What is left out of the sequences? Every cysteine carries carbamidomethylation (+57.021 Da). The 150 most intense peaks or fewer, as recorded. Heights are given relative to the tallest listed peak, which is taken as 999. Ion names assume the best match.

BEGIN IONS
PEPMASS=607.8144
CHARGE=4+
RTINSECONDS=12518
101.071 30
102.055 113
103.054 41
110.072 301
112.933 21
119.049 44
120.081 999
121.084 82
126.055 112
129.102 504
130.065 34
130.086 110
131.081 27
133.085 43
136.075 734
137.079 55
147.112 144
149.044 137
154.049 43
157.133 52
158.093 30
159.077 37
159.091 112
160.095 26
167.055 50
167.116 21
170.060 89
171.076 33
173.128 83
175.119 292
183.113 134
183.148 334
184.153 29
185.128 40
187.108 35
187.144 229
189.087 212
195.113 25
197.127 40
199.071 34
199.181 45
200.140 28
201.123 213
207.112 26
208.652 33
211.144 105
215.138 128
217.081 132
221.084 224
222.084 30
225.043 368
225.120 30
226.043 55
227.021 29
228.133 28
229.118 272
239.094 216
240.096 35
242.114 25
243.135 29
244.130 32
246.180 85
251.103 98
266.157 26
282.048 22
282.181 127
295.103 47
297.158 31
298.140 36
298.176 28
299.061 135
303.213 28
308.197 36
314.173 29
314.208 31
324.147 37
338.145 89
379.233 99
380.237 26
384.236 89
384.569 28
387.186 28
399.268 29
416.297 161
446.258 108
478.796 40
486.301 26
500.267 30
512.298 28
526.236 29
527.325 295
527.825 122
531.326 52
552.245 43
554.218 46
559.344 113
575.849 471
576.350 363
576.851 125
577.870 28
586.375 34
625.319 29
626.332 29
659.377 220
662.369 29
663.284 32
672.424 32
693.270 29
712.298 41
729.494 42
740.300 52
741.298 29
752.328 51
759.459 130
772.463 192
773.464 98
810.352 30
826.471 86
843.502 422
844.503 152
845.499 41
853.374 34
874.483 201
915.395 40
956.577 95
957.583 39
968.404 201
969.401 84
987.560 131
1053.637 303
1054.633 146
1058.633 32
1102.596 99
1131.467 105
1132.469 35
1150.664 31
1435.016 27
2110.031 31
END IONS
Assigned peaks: 175.119 y(1)+, 303.213 y(2)+, 416.297 y(3)+, 208.652 y(3)++, 531.326 y(4)+, 659.377 y(5)+, 772.463 y(6)+, 843.502 y(7)+, 956.577 y(8)+, 478.796 y(8)++, 1053.637 y(9)+, 527.325 y(9)++, 575.849 y(10)++, 384.236 y(10)+++, 217.081 b(2)+, 554.218 b(5)+, 740.300 b(6)+, 853.374 b(7)+, 968.404 b(8)+, 1131.467 b(9)+, 158.093 y(1)-NH3+, 399.268 y(3)-NH3+, 200.140 y(3)-NH3++, 826.471 y(7)-NH3+, 199.071 b(2)-H2O+, 189.087 a(2)+, 712.298 a(6)+, 157.133 internal LA-CO, 167.116 internal PP-CO, 183.148 internal PL-CO, 185.128 internal LA, 195.113 internal PP, 201.123 internal LD-CO, 211.144 internal PL, 229.118 internal LD, 282.181 internal PLA, 308.197 internal PPL, 324.147 internal HW, 338.145 internal AEH, 379.233 internal PPLA, 101.071 immonium Q, 102.055 immonium E, 110.072 immonium H, 120.081 immonium F, 136.075 immonium Y, 159.091 immonium W, 121.084 immonium F M+1, 137.079 immonium Y M+1, 160.095 immonium W M+1, 184.153 internal PL-CO M+1, 380.237 internal PPLA M+1, 384.569 y(10)+++ M+1, 527.825 y(9)++ M+1, 576.350 y(10)++ M+1, 576.851 y(10)++ M+2, 741.298 b(6)+ M+1, 773.464 y(6)+ M+1, 844.503 y(7)+ M+1, 957.583 y(8)+ M+1, 969.401 b(8)+ M+1, 1054.633 y(9)+ M+1, 1132.469 b(9)+ M+1
Peptide call: SEAEHWLDYFPPLAIQDLKR (confidence 0.99)
Mods: none | Precursor mass error: +2.5 ppm | Matched intensity: 62% | Backbone bonds with an ion: 16 of 19 | From protein: Leucine--tRNA ligase, cytoplasmic (LARS1, Q9P2J5) | Protein's organism: Homo sapiens | Neutral mass: 2427.228 Da | Order not shown by the fragments: S1-E2, A3-H5

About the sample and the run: Source organism: Homo sapiens. Sample conditions: material: primary fibroblasts; treatment: untreated control; extract: cytoplasmic fraction; method: LC-MS/MS data-dependent, Q Exactive, label-free. Fragmentation by HCD.